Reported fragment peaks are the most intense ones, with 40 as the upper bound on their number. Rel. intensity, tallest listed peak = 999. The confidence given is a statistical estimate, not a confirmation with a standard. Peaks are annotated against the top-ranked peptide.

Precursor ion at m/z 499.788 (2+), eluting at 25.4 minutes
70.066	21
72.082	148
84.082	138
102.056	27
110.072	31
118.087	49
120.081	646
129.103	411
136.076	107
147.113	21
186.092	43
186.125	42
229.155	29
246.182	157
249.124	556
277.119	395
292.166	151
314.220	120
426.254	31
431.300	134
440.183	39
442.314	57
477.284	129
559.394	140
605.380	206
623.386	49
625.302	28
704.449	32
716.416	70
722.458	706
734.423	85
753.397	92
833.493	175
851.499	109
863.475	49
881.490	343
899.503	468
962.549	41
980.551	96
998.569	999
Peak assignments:
mz,ion
118.087,y1 +V
246.182,y2 +K
431.300,y4 +GK
559.394,y5 +K
722.458,y6 +Y
851.499,y7 +E
426.254,y7 2+
277.119,b2 +FE
440.183,b3 +Y
625.302,b5 +KG
753.397,b6 +K
881.490,b7 +K
229.155,y2-NH3
833.493,y7-H2O
863.475,b7-H2O
249.124,a2
998.569,precursor
186.125,int. KG
292.166,int. YK
314.220,int. KGK
442.314,int. KGKK
477.284,int. YKGK
72.082,V immonium
84.082,K-NH3 immonium
102.056,E immonium
120.081,F immonium
136.076,Y immonium
Ranked matches:
1) FEYKGKKV [0.99]
Calculated monoisotopic mass: 997.5597 Da
Share of listed intensity explained: 78%
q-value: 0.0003
Source protein: Dedicator of cytokinesis protein 7 (DOCK7, Q96N67)
Location: 1370-1377
Taxon: Homo sapiens
Observed mass: 997.561 Da
Order taken from the database: none

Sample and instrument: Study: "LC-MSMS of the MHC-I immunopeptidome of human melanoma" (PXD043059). The biological source of the sample is Homo sapiens. Sample conditions: extract: MHC class I immunoprecipitated peptides. The peptides were not produced by a protease digestion step. Instrument for these spectra: orbitrap.